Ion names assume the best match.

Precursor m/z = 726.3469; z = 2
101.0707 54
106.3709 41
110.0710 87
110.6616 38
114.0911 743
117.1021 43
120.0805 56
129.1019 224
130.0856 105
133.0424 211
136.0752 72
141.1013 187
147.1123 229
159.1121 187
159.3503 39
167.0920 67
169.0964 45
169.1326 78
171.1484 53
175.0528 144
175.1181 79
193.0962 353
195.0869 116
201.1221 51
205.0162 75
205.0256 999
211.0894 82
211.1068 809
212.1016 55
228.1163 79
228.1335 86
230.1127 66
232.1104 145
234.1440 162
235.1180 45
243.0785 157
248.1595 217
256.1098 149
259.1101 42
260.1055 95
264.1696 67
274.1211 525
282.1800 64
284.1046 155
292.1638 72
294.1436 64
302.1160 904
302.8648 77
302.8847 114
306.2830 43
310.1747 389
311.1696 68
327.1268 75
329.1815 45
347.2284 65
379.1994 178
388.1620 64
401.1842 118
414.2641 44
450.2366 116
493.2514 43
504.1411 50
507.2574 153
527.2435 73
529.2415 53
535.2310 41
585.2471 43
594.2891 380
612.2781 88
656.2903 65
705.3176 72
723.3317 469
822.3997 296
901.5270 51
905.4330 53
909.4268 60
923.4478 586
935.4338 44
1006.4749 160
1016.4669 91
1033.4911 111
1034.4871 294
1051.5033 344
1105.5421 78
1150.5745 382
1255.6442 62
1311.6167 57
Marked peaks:
147.11  y1 +K
248.16  y2 +T
379.20  y3 +M
450.24  y4 +A
507.26  y5 +G
594.29  y6 +S
723.33  y7 +E
822.40  y8 +V
923.45  y9 +T
1051.50  y10 +Q
1150.57  y11 +V
302.12  b2 +[+42.0106]-VC[+57.0215]
401.18  b3 +V
529.24  b4 +Q
129.10  y1-H2O
130.09  y1-NH3
705.32  y7-H2O
905.43  y9-H2O
1033.49  y10-H2O
1034.49  y10-NH3
284.10  b2-H2O
612.28  b5-H2O
114.09  a1
274.12  a2
201.12  internal TV
212.10  internal QT-H2O
228.13  internal VQ
230.11  internal QT
232.11  internal C[+57.0215]V-CO
260.11  internal C[+57.0215]V
311.17  internal VQT-H2O
329.18  internal VQT
388.16  internal C[+57.0215]VQ
101.07  imm Q
133.04  imm C(cam)
Top candidate: [+42.0106]-VC[+57.0215]VQTVESGAMTK
Chance of being right: 0.85
Other contenders: other (0.15)
Formula: C59H102N16O22S2 | Monoisotopic mass: 1450.6796 Da | Intensity explained: 55% | Bonds covered: 11 of 12 | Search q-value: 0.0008 | Protein match: Isocitrate dehydrogenase [NADP], mitochondrial (Idh2, P54071) | Protein positions: 401-413 | Precursor neutral mass: 1450.679 Da

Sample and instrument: Source organism: Mus musculus. Conditions of this sample: genotype: wild type; treatment: IgG control pull-down. Protease: trypsin. Mass spectrometer Q Exactive, fragmentation HCD.